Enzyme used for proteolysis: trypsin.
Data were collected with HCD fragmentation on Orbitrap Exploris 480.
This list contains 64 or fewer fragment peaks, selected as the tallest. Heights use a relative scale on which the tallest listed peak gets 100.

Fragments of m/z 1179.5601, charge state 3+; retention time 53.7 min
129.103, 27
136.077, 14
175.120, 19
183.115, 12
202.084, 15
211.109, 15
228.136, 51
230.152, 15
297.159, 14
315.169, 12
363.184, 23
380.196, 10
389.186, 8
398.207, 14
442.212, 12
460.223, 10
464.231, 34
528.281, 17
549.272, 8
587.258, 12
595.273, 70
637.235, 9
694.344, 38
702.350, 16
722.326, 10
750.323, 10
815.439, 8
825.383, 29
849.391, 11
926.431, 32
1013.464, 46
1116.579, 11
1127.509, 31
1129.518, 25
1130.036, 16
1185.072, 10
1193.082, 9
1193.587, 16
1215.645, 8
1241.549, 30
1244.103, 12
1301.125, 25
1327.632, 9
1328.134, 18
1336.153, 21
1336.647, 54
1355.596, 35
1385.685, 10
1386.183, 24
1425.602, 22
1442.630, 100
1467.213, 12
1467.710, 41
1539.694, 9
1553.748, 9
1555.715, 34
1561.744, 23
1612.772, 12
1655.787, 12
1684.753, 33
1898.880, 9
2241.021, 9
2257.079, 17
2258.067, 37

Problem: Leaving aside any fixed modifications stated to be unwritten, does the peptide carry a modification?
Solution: No.

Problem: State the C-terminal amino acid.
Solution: Arginine, R.

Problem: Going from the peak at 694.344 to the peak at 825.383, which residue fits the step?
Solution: Difference 131.039, in line with methionine (M) (residue mass 131.040).

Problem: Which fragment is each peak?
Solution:
Imm-Y: 136.077
y1: 175.120
internal-NS: 202.084
b2-NH3: 211.109
b2: 228.136
internal-TK: 230.152
b3-H2O: 297.159
b3: 315.169
y3: 363.184
internal-VMTG: 389.186
b4-H2O: 398.207
internal-PGGFT: 460.223
y4: 464.231
b6-NH3: 587.258
y5: 595.273
y6: 694.344
b7-NH3: 750.323
y7: 825.383
b8-NH3: 849.391
y8: 926.431
y9: 1013.464
y10: 1127.509
y22 2+: 1193.082
y22 2+ isotope: 1193.587
y11: 1241.549
y25-NH3 2+: 1327.632
y25-NH3 2+ isotope: 1328.134
y25 2+: 1336.153
y25 2+ isotope: 1336.647
y12: 1355.596
y26 2+: 1385.685
y26 2+ isotope: 1386.183
y13-NH3: 1425.602
y13: 1442.630
y27 2+: 1467.213
y14: 1555.715
y15: 1684.753
y17: 1898.880

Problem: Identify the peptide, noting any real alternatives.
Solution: LNSTGMYVANTKPGGFTIEISNNNSTMVMTGMR
Posterior probability: 99%

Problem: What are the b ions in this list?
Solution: b2 and b3.

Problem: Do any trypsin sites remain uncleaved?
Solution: None were missed.